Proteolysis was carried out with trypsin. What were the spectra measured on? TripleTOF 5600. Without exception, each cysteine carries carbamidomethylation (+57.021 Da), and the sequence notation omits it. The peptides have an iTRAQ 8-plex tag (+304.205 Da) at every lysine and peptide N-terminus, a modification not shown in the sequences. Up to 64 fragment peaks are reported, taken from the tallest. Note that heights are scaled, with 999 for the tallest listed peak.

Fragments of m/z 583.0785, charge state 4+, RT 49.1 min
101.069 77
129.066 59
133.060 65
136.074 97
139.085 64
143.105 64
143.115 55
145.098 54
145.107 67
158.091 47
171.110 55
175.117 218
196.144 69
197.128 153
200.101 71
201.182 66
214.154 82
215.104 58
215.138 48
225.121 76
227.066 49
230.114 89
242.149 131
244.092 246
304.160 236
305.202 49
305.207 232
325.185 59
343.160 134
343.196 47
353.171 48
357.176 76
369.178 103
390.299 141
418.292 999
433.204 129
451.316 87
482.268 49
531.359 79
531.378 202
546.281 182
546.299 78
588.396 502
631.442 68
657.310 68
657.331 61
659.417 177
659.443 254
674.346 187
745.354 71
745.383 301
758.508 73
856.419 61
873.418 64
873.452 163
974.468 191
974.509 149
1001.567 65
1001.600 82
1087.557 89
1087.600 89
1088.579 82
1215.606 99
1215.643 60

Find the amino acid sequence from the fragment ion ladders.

The precursor at m/z 583.0785 with charge 4+ has a neutral mass of 2328.285 Da.

y ladder (C-terminus first), start = water + proton (19.018):
y1 175.117: +156.099 = R
y2 304.160: +129.043 = E
y3 433.204: +129.044 = E
y4 546.281: +113.077 = L/I
y5 674.346: +128.065 = Q
y6 745.383: +71.037 = A
y7 873.452: +128.069 = Q
y8 974.509: +101.057 = T
y10 1215.643: +241.134 = maybe L/I + Q; order not shown
Gap from the last y ion to MH+: 1113.65 = a gap (residues unknown)

Starting from a proton (1.007), the b series reads from the N-terminus:
b1 418.292: +417.285 = L/I with the terminal +304.21
b2 531.378: +113.086 = L/I
b3 588.396: +57.018 = G
b4 659.443: +71.047 = A
b5 758.508: +99.065 = V
b7 1001.600: +243.092 = maybe D + Q, or E + N, or G + W; order not shown

b 1001.600 plus y 1215.643 differs from the neutral mass plus two protons by 113.06 = L/I

These steps get as far as LLGAV<gap 243.092>L<gap 241.134>TQAQLEER, leaving the gaps open. Leu and Ile weigh the same, so both are written L.

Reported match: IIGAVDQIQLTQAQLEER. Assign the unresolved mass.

243.092 Da is DQ, whose residues add up to 243.086.
241.134 Da is QL, whose residues add up to 241.143.
Its calculated mass is 2328.296 Da, and the precursor gives 2328.285.

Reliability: 99%
Explained peaks: 175.117 y1, 304.160 y2, 433.204 y3, 546.281 y4, 674.346 y5, 745.383 y6, 873.452 y7, 974.509 y8, 1087.557 y9, 1215.643 y10, 418.292 b1, 531.378 b2, 588.396 b3, 659.443 b4, 758.508 b5, 1001.600 b7, 158.091 y1-NH3, 657.310 y5-NH3, 856.419 y7-NH3, 390.299 a1, 631.442 a4, 129.066 int(GA), 197.128 int(LT-H2O), 200.101 int(QA), 214.154 int(QI-CO), 215.104 int(VD), 215.138 int(LT), 230.114 int(TQ), 242.149 int(QI), 244.092 int(DQ), 325.185 int(QLT-H2O), 343.160 int(VDQ), 343.196 int(QLT), 357.176 int(DQI), 101.069 immonium Q